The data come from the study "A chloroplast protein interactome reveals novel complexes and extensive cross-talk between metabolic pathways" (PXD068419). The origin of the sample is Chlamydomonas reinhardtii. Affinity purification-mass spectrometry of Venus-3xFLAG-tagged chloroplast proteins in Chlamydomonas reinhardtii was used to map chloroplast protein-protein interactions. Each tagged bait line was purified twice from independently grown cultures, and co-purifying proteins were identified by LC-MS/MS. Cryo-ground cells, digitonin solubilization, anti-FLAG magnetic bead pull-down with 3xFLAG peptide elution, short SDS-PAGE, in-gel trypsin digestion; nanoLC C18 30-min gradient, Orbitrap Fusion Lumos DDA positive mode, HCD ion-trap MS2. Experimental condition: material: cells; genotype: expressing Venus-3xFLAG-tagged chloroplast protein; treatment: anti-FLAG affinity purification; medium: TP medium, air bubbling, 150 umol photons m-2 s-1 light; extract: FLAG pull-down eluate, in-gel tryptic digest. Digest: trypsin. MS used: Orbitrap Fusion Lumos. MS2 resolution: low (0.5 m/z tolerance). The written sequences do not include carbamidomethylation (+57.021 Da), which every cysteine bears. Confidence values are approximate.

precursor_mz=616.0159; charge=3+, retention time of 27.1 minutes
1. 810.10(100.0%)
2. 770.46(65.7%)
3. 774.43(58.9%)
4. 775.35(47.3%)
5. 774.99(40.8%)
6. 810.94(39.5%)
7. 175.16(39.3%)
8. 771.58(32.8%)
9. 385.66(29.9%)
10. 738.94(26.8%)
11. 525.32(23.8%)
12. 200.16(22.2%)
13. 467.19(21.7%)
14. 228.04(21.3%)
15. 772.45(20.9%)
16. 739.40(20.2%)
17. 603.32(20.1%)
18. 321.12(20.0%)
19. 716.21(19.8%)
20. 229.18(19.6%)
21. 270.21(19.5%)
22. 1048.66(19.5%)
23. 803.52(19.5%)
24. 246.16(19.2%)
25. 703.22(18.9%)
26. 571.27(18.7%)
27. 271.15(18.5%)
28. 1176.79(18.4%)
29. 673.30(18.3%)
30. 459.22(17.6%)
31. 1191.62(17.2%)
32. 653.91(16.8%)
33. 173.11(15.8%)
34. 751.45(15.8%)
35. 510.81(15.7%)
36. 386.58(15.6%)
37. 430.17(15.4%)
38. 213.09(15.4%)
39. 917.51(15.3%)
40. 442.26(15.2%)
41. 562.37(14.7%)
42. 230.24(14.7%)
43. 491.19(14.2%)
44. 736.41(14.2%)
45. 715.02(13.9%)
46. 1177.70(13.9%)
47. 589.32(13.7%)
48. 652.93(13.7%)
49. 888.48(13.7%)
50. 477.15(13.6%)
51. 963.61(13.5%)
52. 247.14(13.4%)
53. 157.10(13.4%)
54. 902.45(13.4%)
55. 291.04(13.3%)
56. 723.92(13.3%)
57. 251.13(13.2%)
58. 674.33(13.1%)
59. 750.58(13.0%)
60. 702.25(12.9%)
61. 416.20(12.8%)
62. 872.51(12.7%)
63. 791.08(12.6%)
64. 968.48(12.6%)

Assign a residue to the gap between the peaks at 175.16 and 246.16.
Gap: 71.00 | Match: alanine (A) | Residue mass: 71.04

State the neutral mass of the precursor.
1845.026 Da, the result of (m/z minus 1.00728) times 3.

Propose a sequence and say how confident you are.
AGVAAGSRPPVIPAGVAEAR - almost certain

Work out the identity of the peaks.
y1 at 175.16, y2 at 246.16, y7 at 673.30, y8 at 770.46, y9^2 at 442.26, y12 at 1176.79, y12^2 at 589.32, y15^2 at 738.94, y16^2 at 774.43, y17^2 at 810.10, y19^2 at 888.48, b11 at 963.61, b17^2 at 736.41, y1-H2O at 157.10, a3 at 200.16, b3 or y2-H2O at 228.04, y8 iso1 at 771.58, y12 iso1 at 1177.70